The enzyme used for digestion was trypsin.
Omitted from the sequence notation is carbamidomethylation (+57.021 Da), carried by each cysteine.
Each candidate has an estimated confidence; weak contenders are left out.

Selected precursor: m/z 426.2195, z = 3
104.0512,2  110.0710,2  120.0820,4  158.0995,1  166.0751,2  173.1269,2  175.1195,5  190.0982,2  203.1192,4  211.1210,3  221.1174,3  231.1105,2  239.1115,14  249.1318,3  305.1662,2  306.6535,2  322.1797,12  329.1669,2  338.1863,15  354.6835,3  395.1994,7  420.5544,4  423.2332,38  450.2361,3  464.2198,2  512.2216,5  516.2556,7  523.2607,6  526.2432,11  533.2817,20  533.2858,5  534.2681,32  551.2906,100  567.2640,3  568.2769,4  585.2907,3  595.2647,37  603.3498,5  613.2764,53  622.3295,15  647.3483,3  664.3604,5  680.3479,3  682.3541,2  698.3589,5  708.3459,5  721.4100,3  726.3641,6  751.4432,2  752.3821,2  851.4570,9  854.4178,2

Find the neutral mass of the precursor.
Take the m/z, subtract 1.00728, multiply what remains by 3, and you get 1275.637 Da.

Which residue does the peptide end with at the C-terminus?
Arginine, R.

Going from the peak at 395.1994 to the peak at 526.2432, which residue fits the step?
It works out to 131.0438, which fits methionine (M) (residue mass 131.0405).

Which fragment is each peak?
- y1, 175.1195
- y2, 322.1797
- y3, 423.2332
- y4, 551.2906
- y5, 664.3604
- b2, 239.1115
- b3, 338.1863
- b4, 395.1994
- b5, 526.2432
- b6, 613.2764
- b7, 726.3641
- b8, 854.4178
- y2-17, 305.1662
- y3-18(2+), 203.1192
- y4-18, 533.2817
- y4-17, 534.2681
- y5-17, 647.3483
- b6-18, 595.2647
- b7-18, 708.3459
- b7-18(2+), 354.6835
- a2, 211.1210
- a7, 698.3589
- prec-17(3+), 420.5544
- imm. M, 104.0512
- imm. H, 110.0710
- imm. F, 120.0820

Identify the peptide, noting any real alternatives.
THVGMSIQTFR
Chance of being right: 99%

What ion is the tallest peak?
That's y4 at m/z 551.2906, in other words the last 4 residues (QTFR), charge 1+.

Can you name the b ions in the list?
b2, b3, b4, b5, b6, b7 and b8.

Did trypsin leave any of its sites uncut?
There are none.

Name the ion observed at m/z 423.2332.
m/z 423.2332 is due to y3, that is, the last 3 residues (TFR), charge 1+.